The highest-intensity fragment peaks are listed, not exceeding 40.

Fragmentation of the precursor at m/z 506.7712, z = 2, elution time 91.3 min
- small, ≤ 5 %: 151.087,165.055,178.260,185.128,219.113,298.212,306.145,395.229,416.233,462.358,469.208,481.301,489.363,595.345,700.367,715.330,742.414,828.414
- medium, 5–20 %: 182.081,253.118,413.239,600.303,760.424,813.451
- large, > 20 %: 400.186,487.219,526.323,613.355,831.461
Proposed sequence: ALLDLSFAY
Chance of being right: 99%
Other possibilities: none in contention
Elemental formula: C49H73N9O14
Share of listed intensity explained: 96%
Bond coverage: 7 of 8
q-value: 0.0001
From protein: Tapasin (TAPBP, O15533)
Position in protein: 176-184
Taxon: Homo sapiens
Precursor neutral mass: 1011.528 Da
Residues whose order the peaks leave open: A1-L2
Assigned peaks: 487.22 (y4+) | 526.32 (b5+) | 831.46 (b8+) | 613.36 (b6+) | 400.19 (y3+) | 182.08 (y1+) | 413.24 (b4+) | 600.30 (y5+) | 813.45 (b8-H2O+) | 253.12 (y2+) | 760.42 (b7+) | 715.33 (y6+) | 306.15 (int SFA) | 298.21 (b3+) | 742.41 (b7-H2O+) | 595.35 (b6-H2O+) | 828.41 (y7+) | 219.11 (int FA) | 395.23 (b4-H2O+) | 185.13 (b2+) | 469.21 (y4-H2O+)

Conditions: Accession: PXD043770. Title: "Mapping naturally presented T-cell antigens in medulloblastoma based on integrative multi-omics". The sample was obtained from Homo sapiens. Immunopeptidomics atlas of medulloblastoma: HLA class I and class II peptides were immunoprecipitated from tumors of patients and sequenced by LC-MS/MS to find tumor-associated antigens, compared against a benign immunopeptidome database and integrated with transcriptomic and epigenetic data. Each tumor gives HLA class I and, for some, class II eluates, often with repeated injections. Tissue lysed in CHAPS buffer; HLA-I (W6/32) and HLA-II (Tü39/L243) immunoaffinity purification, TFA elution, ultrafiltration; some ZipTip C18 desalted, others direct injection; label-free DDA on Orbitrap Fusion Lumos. Sample details: material: brain tumor tissue; clinical group: medulloblastoma; extract: HLA class I immunoprecipitation (W6/32). Which protease was used? None; the peptides were measured undigested. Instrument: Orbitrap Fusion Lumos; fragmentation: CID.